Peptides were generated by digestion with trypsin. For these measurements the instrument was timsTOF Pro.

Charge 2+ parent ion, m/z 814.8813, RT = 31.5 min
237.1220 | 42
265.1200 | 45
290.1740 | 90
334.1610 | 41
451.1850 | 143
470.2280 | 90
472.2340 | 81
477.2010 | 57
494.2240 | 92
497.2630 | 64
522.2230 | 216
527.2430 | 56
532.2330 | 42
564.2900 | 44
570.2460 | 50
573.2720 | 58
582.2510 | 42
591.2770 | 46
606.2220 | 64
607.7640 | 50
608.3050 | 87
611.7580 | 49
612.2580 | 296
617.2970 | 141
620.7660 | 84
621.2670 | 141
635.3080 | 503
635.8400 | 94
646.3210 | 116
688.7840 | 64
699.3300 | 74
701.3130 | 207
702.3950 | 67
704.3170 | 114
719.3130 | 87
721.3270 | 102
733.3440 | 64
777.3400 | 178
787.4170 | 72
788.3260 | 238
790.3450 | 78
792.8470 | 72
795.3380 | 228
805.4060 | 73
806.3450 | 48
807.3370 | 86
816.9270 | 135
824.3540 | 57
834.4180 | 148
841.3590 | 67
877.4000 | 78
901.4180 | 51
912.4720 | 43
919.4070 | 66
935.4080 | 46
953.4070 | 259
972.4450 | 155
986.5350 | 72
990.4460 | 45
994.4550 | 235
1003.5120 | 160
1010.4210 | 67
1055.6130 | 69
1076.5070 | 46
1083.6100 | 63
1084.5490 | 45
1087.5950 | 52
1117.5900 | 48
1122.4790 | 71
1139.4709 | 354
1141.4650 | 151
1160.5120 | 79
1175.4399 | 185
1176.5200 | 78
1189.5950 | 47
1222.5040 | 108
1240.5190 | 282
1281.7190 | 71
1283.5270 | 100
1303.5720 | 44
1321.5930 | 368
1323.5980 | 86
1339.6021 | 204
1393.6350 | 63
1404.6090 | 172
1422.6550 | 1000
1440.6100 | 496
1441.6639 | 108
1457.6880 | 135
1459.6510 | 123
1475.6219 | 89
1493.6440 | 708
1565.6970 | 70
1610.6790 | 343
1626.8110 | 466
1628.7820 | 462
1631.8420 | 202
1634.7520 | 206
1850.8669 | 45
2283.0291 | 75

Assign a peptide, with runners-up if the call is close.
1. TYADALC(+57.02)GTGETVTAV (almost certain)

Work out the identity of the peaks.
y3 at 290.1740 | y9 at 834.4180 | y10 at 994.4550 | b2 at 265.1200 | b4 at 451.1850 | b5 at 522.2230 | b6 at 635.3080 | b7 at 795.3380 | b9 at 953.4070 | b10 at 1010.4210 | b11 at 1139.4709 | b12 at 1240.5190 | b13 at 1339.6021 | b6-H2O at 617.2970 | b9-H2O at 935.4080 | b12-H2O at 1222.5040 | b13-H2O at 1321.5930 | b15-H2O at 1493.6440 | a2 at 237.1220 | a5 at 494.2240

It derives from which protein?
Uncharacterized protein (AM587_10004340, A0A0W8CW84), residues 1452 to 1467; it is shared, with other genes numbering 4.

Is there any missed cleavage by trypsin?
None were missed.

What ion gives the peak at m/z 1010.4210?
Ion: b10. m/z: 1010.4210. Corresponds to the first 10 residues (TYADALCGTG), charge 1+.